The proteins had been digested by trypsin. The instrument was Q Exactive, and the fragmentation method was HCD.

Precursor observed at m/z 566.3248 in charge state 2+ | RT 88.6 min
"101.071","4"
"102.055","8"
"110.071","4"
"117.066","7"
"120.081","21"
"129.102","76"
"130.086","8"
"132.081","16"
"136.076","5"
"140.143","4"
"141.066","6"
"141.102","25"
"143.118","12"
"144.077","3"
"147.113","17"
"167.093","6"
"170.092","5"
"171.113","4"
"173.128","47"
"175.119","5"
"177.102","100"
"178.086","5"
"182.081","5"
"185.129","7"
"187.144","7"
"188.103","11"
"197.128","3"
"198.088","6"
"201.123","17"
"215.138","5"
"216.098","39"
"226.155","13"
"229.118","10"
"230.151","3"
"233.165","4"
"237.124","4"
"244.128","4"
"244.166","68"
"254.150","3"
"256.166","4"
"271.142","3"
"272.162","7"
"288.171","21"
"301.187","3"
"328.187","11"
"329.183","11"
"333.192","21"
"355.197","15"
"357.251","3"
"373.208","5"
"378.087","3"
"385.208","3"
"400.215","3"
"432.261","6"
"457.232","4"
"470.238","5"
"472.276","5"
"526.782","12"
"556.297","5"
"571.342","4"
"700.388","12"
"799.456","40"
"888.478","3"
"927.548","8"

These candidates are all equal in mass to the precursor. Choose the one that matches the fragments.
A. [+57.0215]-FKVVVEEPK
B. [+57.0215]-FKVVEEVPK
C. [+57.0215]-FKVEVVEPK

C.

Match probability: 90%
Marked peaks: 177.102 is a1 | 129.102 is y1-H2O | 244.166 is y2 | 799.456 is y7 | 333.192 is b2 | 120.081 is immonium F | 201.123 is int. VE-CO | 147.113 is y1 | 355.197 is y3-H2O | 226.155 is y2-H2O | 700.388 is y6 | 328.187 is int. VEV | 229.118 is int. VE | 927.548 is y8 | 102.055 is immonium E | 130.086 is y1-NH3 | 432.261 is b3 | 373.208 is y3 | 472.276 is y4 | 571.342 is y5 | 457.232 is int. EVVE | 888.478 is b7